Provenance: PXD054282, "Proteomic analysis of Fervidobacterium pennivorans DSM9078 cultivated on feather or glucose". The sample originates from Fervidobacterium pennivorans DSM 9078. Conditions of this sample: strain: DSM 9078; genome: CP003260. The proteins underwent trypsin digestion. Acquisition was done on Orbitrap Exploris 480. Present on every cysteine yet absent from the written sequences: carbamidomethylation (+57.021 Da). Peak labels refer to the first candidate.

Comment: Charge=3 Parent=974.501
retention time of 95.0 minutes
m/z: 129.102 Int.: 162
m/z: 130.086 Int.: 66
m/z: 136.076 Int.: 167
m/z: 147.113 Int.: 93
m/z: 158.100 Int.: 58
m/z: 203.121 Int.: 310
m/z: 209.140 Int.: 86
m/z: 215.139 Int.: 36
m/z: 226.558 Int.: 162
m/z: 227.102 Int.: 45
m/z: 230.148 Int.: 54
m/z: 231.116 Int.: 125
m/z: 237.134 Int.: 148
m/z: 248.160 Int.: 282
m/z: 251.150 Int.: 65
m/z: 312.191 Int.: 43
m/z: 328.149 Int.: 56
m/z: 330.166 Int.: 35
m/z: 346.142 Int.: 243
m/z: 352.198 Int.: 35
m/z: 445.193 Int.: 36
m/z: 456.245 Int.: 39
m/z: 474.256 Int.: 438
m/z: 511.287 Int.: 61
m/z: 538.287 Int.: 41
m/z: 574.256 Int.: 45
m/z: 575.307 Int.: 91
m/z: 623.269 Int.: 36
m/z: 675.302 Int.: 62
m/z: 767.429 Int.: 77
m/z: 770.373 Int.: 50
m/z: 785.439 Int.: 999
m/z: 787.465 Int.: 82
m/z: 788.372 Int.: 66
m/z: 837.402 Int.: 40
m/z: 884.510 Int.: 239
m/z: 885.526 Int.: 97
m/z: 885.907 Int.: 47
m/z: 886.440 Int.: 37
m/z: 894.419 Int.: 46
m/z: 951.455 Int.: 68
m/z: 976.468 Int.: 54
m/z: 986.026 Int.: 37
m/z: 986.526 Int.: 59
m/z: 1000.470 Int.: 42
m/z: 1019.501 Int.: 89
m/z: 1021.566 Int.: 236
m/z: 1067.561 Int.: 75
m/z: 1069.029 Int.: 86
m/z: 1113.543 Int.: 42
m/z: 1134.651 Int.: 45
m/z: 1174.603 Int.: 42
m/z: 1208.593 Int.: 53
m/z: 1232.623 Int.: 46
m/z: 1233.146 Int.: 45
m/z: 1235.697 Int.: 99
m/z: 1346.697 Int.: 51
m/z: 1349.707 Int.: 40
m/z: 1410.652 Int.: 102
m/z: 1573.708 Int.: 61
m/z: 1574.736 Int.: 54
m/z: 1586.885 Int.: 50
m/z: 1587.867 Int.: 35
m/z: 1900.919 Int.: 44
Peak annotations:
147.113 → y1
248.160 → y2
474.256 → y4
575.307 → y5
785.439 → y7
884.510 → y8
1021.566 → y9
511.287 → y9++
1134.651 → y10
1235.697 → y11
986.026 → y17++
1067.561 → y18++
231.116 → b2
346.142 → b3
574.256 → b5
675.302 → b6
951.455 → b8
1208.593 → b10
1410.652 → b12
1573.708 → b13
894.419 → b15++
1900.919 → b16
1019.501 → b17++
1069.029 → b18++
129.102 → y1-H2O
130.086 → y1-NH3
230.148 → y2-H2O
456.245 → y4-H2O
767.429 → y7-H2O
770.373 → b7-H2O
885.907 → b15-NH3++
203.121 → a2
209.140 → HV-CO internal
215.139 → TL internal
227.102 → PE internal
237.134 → HV internal
251.150 → IH internal
312.191 → PLT internal
328.149 → TPE internal
330.166 → LDT internal
352.198 → TIH internal
445.193 → DLDT internal
538.287 → PLTPE internal
136.076 → immonium Y
986.526 → y17++ iso1
Peptide call: MVDLDTLYKESDYITIHVPLTPETK (99%)
Mods: none; Matched intensity: 83%; From protein: Phosphoglycerate dehydrogenase-like oxidoreductase (Ferpe_0341, H9UAD9); Location: 181-205; Observed mass: 2920.481 Da; Residues whose order the peaks leave open: M1-V2, L4-D5, K9-E10, S11-D12, P19-L20, P22-E23